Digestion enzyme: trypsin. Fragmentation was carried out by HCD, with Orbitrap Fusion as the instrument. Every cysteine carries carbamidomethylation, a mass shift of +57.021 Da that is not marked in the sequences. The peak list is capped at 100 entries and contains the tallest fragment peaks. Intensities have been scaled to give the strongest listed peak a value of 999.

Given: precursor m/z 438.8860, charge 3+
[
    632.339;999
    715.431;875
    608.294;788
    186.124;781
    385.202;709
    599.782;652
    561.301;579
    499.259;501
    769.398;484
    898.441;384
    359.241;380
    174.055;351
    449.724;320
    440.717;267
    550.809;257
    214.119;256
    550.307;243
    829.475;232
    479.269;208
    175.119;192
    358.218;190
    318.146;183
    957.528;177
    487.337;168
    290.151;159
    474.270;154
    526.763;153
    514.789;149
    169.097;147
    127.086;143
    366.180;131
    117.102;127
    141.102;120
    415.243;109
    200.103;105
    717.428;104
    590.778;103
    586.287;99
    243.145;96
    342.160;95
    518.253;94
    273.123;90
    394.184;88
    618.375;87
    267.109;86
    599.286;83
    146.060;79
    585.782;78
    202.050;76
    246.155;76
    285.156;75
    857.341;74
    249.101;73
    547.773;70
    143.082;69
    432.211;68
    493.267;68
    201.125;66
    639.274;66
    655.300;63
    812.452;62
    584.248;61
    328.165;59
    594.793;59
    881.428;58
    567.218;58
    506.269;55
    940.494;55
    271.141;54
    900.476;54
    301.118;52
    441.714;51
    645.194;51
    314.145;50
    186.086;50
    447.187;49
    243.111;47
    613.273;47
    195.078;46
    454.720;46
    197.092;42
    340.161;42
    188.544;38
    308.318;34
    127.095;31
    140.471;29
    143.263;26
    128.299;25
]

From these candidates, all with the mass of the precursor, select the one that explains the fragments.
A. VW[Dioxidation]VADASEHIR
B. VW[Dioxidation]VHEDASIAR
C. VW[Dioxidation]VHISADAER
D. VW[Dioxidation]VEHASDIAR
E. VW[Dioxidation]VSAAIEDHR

Chosen: D (VW[Dioxidation]VEHASDIAR).

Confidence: 90%
Annotated peaks:
175.119 → y1
246.155 → y2
249.101 → int(EH-18)
267.109 → int(EH)
290.151 → a2
318.146 → b2
342.160 → b5^2
359.241 → y3
366.180 → int(VEH)
385.202 → y7^2
440.717 → y8-18^2
447.187 → int(W[Dioxidation]VE)
449.724 → y8^2
474.270 → y4
499.259 → y9^2
561.301 → y5
584.248 → int(W[Dioxidation]VEH)
599.286 → y10-18^2
599.782 → y10-17^2
608.294 → y10^2
632.339 → y6
769.398 → y7
898.441 → y8